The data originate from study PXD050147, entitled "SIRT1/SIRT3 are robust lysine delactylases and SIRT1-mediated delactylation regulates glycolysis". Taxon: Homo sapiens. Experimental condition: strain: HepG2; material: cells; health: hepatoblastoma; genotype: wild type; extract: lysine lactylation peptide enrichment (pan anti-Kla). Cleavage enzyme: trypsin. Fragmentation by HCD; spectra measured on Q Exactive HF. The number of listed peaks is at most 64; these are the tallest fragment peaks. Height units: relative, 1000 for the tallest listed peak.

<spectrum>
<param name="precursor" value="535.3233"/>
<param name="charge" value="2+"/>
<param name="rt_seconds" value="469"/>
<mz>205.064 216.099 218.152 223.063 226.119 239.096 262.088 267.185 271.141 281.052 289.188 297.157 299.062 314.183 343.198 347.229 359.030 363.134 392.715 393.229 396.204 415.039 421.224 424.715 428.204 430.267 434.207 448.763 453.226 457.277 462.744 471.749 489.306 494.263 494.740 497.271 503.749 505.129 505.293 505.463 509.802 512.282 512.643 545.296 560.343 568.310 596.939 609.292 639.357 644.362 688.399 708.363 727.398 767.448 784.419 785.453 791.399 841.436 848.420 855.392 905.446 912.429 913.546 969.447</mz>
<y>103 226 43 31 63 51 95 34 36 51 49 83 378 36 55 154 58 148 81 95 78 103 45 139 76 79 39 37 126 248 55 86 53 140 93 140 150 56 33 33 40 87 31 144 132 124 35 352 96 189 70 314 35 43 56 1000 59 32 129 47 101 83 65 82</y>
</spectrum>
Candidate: GVKPQAK[Lactyl]AAK
Certainty: 0.75
Ions assigned:
- 218.152: y2
- 267.185: b3-H2O
- 289.188: y3
- 297.157: int PQA
- 343.198: int AK[Lactyl]A
- 393.229: y7^2
- 448.763: y8-NH3^2
- 457.277: y8^2
- 489.306: y4
- 497.271: int PQAK[Lactyl]
- 560.343: y5
- 568.310: int PQAK[Lactyl]A
- 688.399: y6
- 785.453: y7
- 913.546: y8